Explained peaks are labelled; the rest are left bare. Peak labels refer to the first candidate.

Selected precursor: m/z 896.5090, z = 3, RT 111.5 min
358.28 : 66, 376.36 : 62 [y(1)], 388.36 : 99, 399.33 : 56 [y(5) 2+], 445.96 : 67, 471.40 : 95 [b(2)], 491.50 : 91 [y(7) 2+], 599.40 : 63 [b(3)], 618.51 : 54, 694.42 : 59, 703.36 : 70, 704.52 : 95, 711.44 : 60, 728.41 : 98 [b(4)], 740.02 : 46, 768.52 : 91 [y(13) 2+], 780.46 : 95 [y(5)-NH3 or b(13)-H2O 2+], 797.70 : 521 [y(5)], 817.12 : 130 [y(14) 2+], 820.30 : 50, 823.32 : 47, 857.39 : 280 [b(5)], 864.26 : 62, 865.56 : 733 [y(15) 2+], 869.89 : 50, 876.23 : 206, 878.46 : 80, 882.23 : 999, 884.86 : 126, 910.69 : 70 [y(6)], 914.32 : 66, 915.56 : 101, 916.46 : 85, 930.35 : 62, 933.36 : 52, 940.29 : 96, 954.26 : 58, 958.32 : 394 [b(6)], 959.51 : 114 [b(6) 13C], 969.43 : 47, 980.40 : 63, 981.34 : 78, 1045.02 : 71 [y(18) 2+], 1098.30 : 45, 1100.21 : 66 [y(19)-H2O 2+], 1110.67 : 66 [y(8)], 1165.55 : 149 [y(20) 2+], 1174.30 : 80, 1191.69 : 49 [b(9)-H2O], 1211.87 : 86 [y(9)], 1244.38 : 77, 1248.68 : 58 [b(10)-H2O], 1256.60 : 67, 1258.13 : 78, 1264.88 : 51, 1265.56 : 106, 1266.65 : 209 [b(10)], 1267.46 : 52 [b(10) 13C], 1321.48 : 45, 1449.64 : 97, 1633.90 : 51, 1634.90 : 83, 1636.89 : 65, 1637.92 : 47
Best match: (+229.16)-QLQEETPPGGPLTEALPPARK(+229.16)
Confidence: high, 99%
Modifications: a TMT 6/10/11-plex tag on the N-terminus and a TMT 6/10/11-plex tag on K21; Calculated mass: 2686.5060 Da; Precursor error: -0.3 ppm; Intensity explained: 49%; Cleavages seen: 15 of 20; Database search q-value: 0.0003; Protein match: NADH dehydrogenase [ubiquinone] 1 beta subcomplex subunit 9 (NDUFB9, Q9Y6M9); Location: 139-159; Taxon: Homo sapiens; Measured neutral mass: 2686.505 Da

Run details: The analysed material came from Homo sapiens. Recorded for this sample: run type: fraction series; material: hiPSC-derived pancreatic endocrine cells and adult pancreatic islets (mixed in TMT pool); extract: basic pH reversed-phase peptide fraction. Cleaved with trypsin. Spectra were recorded on Orbitrap Fusion using CID fragmentation. Expect fragment mass errors of up to 0.5 m/z.